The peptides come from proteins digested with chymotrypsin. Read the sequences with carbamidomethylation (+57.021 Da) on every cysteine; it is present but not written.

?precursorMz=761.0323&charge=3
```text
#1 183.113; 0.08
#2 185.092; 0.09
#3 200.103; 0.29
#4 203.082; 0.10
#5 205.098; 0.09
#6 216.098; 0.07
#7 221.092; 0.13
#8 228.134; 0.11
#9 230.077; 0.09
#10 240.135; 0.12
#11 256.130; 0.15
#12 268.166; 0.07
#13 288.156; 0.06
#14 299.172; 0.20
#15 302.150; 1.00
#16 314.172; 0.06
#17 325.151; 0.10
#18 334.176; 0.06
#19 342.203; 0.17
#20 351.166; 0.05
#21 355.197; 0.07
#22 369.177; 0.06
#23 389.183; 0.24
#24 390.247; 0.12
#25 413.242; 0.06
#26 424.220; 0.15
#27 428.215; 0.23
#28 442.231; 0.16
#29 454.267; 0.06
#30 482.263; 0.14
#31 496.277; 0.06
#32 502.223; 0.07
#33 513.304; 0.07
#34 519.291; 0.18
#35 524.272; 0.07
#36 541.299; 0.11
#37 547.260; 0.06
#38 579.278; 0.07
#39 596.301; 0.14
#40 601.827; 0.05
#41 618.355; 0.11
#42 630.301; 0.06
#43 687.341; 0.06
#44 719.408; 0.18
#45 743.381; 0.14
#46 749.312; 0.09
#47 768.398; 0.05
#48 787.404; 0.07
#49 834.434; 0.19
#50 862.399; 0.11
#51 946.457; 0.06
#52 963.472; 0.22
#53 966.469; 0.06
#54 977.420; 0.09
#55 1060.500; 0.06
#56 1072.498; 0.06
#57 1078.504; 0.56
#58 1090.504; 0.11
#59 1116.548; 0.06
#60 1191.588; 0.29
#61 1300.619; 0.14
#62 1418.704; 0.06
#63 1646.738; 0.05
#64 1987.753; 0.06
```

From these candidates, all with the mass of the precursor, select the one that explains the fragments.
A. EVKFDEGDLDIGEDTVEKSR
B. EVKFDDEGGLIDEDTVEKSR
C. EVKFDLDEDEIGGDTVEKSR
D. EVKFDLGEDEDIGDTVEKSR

Option B: EVKFDDEGGLIDEDTVEKSR. Matches among the b and y ions: 6 for A, 12 for B, 6 for C and 5 for D.

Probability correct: 0.99
Ions assigned:
228.134  int GGL
342.203  int LID
390.247  y3
519.291  y4
596.301  y10^2
618.355  y5
719.408  y6
834.434  y7
946.457  y8-NH3
963.472  y8
977.420  b9
1060.500  y9-H2O
1072.498  b10-H2O
1078.504  y9
1090.504  b10
1191.588  y10
1300.619  b12-H2O
1418.704  y13
1646.738  b15-NH3